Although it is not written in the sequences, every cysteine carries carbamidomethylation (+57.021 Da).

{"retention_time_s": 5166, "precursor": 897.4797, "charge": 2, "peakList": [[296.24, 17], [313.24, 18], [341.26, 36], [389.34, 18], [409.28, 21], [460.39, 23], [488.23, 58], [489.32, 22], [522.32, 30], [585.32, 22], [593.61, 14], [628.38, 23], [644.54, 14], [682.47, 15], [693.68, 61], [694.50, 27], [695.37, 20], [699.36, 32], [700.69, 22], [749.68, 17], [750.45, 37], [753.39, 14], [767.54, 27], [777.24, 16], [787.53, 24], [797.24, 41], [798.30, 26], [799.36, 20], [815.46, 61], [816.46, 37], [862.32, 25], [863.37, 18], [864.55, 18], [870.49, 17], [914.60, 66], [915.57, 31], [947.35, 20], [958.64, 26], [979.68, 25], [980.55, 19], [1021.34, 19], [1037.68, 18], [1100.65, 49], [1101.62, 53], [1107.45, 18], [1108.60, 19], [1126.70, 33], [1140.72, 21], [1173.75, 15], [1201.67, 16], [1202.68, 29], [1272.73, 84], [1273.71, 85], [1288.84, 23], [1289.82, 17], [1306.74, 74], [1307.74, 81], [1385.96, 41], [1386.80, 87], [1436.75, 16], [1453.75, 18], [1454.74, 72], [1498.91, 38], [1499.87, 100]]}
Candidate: AGLVFPTEVWTALLNY (confidence 99%)
PTMs: none
Molecular formula: C87H128N18O23
Monoisotopic mass: 1792.9400 Da
Explained intensity: 39%
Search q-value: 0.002
Cleavage: one end was not made by the enzyme
Residues the ladder does not order: A1-V4, N15-Y16
Ion assignments: y_2 (296.24), y_3 (409.28), y_4 (522.32), y_8 (979.68), y_9 (1108.60), y_11 (1306.74), y_12 (1453.75), b_4 (341.26), b_5 (488.23), b_6 (585.32), b_8 (815.46), b_9 (914.60), b_10 (1100.65), b_11 (1201.67), b_12 (1272.73), b_14 (1498.91), y_12-NH3 (1436.75), a_4 (313.24), a_5 (460.39), a_8 (787.53), b_5 iso1 (489.32), b_8 iso1 (816.46), b_9 iso1 (915.57), y_8 iso1 (980.55)

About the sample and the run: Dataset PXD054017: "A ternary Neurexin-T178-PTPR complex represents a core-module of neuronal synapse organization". The study covers Mus musculus and Rattus norvegicus. The sample: material: brain membrane fraction; treatment: affinity purification with anti-NRX1-3; method: Orbitrap Elite, CID top10. Protease used: trypsin. Precursor fragmentation: CID. Fragment masses are of low resolution, good to about 0.5 m/z.